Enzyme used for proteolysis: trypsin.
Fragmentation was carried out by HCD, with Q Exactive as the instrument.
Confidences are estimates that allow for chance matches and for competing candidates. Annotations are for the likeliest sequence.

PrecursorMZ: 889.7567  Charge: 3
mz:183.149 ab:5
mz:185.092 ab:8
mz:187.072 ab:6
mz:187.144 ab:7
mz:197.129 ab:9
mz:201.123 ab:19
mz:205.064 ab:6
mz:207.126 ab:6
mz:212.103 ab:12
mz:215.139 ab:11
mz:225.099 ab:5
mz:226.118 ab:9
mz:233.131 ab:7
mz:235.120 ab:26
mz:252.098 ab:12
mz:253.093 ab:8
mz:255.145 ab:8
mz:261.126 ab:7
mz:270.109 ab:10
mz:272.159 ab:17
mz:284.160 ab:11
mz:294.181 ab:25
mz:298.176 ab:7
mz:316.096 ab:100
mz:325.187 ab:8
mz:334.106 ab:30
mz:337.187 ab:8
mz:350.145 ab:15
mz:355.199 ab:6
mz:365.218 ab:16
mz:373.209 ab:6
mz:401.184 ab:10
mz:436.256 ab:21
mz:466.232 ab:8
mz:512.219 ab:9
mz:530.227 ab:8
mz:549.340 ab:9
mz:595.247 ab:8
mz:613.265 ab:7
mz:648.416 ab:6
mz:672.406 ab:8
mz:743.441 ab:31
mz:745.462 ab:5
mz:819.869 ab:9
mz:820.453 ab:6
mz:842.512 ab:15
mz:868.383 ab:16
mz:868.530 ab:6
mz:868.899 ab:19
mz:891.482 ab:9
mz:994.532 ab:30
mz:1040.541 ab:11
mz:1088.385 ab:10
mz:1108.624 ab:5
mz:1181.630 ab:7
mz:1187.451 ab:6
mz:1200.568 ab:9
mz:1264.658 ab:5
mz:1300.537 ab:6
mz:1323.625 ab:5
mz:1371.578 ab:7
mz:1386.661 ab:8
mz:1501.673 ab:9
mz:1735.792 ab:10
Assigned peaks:
y2+ +FK: 294.181
y3+ +A: 365.218
y4+ +A: 436.256
y5+ +I: 549.340
y8+ +GDV: 820.453
y10+ +GY: 1040.541
y11+ +C[+57.0215]: 1200.568
y12+ +W: 1386.661
y13+ +D: 1501.673
y14++ +H: 819.869
y15+ +P: 1735.792
b2+ +EG: 187.072
b3+ +M[+15.9949]: 334.106
b3-CH4SO+: 270.109
b3-H2O+: 316.096
b5-H2O+: 530.227
int TVA: 272.159
int PHD: 350.145
int TTVA: 373.209
Proposed peptide: EGM[+15.9949]LTTVALPHDWC[+57.0215]GYGDVIAAFK
Probability: 0.99
Error: -1.0 ppm
Intensity explained: 42%
Backbone bonds with an ion: 13 of 23
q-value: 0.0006
Measured neutral mass: 2666.248 Da
Order not shown by the fragments: E1-G2, L4-L9, G15-Y16, G17-V19, F23-K24